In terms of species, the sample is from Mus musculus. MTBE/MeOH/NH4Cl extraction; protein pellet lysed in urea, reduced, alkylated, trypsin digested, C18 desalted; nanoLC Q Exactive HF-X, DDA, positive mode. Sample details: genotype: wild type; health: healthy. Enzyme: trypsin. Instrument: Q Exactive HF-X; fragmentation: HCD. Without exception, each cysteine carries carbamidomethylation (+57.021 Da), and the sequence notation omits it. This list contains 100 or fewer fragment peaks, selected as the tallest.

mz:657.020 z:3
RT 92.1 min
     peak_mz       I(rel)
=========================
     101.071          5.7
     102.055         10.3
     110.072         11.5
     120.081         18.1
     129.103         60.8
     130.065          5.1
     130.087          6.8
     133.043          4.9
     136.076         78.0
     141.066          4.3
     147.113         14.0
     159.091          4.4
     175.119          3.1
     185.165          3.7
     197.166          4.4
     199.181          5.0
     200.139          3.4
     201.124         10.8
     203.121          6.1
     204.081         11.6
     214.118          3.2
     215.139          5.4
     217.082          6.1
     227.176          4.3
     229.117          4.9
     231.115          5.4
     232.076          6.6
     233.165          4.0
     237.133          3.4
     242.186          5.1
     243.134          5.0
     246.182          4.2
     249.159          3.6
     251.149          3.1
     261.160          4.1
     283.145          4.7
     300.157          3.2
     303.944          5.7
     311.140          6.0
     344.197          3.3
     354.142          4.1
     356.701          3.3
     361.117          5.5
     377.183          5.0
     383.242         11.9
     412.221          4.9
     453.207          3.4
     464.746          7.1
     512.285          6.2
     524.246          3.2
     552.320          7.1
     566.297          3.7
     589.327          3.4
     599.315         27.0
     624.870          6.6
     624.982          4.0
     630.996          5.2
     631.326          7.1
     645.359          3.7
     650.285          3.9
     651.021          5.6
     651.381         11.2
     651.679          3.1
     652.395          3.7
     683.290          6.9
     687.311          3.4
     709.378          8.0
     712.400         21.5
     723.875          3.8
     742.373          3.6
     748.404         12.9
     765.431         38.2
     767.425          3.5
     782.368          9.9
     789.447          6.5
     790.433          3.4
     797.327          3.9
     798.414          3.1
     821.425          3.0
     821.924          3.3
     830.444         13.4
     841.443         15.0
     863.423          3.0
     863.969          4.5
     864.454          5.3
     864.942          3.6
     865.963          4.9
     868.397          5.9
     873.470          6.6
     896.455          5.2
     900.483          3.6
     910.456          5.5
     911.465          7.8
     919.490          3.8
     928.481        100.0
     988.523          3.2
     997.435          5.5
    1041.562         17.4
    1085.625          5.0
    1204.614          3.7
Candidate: KIFYVNYLSELSEHVK
Reliability: 0.99
Other candidates: none
Modified residues: none
Theoretical neutral mass: 1968.0357 Da
Matched intensity: 68%
Precursor neutral mass: 1968.038 Da
Order taken from the database: K1-I2, F3-Y4
Fragment annotation:
| m/z | ion |
|---|---|
| 102.06 | immonium E |
| 110.07 | immonium H |
| 120.08 | immonium F |
| 129.10 | y1-H2O |
| 130.09 | y1-NH3 |
| 136.08 | immonium Y |
| 147.11 | y1 |
| 201.12 | internal LS |
| 214.12 | internal VN |
| 215.14 | internal EL-CO |
| 217.08 | internal SE |
| 233.17 | internal IF-CO |
| 237.13 | internal HV |
| 242.19 | b2 |
| 243.13 | internal EL |
| 246.18 | y2 |
| 261.16 | internal IF |
| 283.15 | internal FY-CO |
| 300.16 | y5 2+ |
| 311.14 | internal FY |
| 354.14 | internal SEH |
| 356.70 | y6 2+ |
| 377.18 | internal YVN |
| 383.24 | y3 |
| 412.22 | y7-H2O 2+ |
| 453.21 | internal SEHV |
| 464.75 | b7 2+ |
| 512.29 | y4 |
| 552.32 | b4 |
| 599.32 | y5 |
| 651.02 | precursor-H2O 3+ |
| 651.38 | b5 |
| 709.38 | y12 2+ |
| 712.40 | y6 |
| 748.40 | b6-NH3 |
| 765.43 | b6 |
| 841.44 | y7 |
| 910.46 | y8-H2O |
| 911.47 | b7-NH3 |
| 928.48 | b7 |
| 1041.56 | b8 |
| 1204.61 | y10 |